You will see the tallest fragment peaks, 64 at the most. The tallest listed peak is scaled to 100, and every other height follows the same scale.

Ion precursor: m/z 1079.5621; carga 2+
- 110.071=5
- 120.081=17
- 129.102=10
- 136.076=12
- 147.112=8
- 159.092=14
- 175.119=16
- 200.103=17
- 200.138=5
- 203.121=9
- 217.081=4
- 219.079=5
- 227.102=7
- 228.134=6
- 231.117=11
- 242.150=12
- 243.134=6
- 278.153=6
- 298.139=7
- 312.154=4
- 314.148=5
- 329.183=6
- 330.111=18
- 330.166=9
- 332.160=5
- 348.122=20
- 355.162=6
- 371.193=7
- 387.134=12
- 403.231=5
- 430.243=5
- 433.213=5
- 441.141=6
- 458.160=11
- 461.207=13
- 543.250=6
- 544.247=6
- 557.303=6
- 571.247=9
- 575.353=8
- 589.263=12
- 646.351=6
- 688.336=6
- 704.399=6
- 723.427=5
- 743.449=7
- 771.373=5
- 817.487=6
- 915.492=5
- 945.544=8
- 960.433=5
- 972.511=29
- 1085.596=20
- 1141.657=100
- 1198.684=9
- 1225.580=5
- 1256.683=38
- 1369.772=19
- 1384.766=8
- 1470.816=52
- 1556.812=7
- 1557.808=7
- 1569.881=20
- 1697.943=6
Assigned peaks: 175.119 [y1 +R]; 575.353 [y5]; 704.399 [y6 +E]; 817.487 [y7 +L]; 945.544 [y8 +Q]; 1141.657 [y10 +PV]; 1256.683 [y11 +D]; 1369.772 [y12 +L]; 1470.816 [y13 +T]; 1569.881 [y14 +V]; 1697.943 [y15 +Q]; 219.079 [b2 +MS]; 348.122 [b3 +E]; 461.207 [b4 +L]; 589.263 [b5 +Q]; 688.336 [b6 +V]; 330.111 [b3-H2O]; 571.247 [b5-H2O]; 771.373 [b7-H2O]; 433.213 [a4]; 200.138 [internal QV-CO]; 217.081 [internal SE]; 228.134 [internal QV]; 242.150 [internal LQ]; 243.134 [internal EL]; 312.154 [internal DPV]; 329.183 [internal QVT]; 330.166 [internal SEL]; 371.193 [internal ELQ]
Plausible peptides: {"MSELQVTLDPVQLESSLLR": "90%"}
Monoisotopic mass: 2157.1351 Da
Precursor mass error: -11.8 ppm
Explained intensity: 59%
Taxon: Mus musculus
Order not shown by the fragments: M1-S2, P10-V11, S15-L18

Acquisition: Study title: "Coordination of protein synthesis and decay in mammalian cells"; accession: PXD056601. Source species: Mus musculus. Protease: trypsin. Spectra from Orbitrap Exploris 480, fragmentation method HCD.